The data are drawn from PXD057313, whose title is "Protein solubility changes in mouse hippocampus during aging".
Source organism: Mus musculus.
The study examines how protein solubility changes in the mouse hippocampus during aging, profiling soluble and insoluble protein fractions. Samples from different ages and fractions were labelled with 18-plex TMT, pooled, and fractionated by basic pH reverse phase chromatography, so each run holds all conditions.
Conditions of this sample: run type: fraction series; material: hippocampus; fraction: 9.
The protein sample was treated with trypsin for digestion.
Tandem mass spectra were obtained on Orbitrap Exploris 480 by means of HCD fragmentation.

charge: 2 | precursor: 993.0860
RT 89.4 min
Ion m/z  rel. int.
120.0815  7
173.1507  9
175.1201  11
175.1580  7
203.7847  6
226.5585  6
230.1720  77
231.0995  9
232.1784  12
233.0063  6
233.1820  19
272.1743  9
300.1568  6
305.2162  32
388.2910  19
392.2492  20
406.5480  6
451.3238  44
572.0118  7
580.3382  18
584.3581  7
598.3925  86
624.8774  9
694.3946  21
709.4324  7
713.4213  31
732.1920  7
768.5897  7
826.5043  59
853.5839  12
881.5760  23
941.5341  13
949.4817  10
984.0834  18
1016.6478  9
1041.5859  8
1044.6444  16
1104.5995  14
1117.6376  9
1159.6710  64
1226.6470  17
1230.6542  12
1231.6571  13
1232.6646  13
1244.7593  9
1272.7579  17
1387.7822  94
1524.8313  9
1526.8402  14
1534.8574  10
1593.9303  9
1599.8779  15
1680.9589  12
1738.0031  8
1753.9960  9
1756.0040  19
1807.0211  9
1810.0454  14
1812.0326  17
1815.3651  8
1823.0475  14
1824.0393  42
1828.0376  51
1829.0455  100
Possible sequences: {"(+304.21)-SGK(+304.21)YDLDFK(+304.21)": "99%"}
PTMs: a TMTpro tag on the N-terminus, a TMTpro tag on K3 and a TMTpro tag on K9 | Intensity explained: 48% | Cleavages seen: 7 of 8 | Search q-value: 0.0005 | Organism: Mus musculus
Matched peaks: 120.08 (imm. F), 305.22 (cleaved tag), 392.25 (b1+), 451.32 (y1+), 580.34 (b5++), 598.39 (y2+), 694.39 (b7++), 713.42 (y3+), 826.50 (y4+), 853.58 (a3+), 881.58 (b3+), 941.53 (y5+), 984.08 (parent-H2O++), 1016.65 (a4+), 1044.64 (b4+), 1104.60 (y6+), 1159.67 (b5+), 1244.76 (a6+), 1272.76 (b6+), 1387.78 (b7+), 1534.86 (b8+), 1593.93 (y8+)